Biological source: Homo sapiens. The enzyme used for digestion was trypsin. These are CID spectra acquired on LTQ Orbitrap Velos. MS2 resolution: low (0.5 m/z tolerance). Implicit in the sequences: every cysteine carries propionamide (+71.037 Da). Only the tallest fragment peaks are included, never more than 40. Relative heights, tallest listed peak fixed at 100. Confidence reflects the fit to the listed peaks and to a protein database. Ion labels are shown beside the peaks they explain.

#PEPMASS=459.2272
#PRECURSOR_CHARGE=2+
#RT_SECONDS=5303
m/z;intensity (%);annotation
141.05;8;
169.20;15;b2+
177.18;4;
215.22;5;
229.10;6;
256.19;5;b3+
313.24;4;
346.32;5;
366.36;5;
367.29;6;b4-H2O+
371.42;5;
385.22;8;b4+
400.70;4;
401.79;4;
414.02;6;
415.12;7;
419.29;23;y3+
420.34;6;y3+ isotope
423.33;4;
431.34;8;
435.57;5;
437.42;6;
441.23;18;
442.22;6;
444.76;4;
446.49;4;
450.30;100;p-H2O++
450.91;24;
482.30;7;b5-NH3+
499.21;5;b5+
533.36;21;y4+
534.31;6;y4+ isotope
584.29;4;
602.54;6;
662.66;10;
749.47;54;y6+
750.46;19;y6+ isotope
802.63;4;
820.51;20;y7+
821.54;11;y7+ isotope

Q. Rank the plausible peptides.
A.
  PASENPFR: firm

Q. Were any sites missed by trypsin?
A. Zero missed sites.

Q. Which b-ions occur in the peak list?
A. b2, b3, b4 and b5.

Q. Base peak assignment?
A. The annotation at m/z 450.30 is p-H2O++, which stands for the whole peptide after loss of water.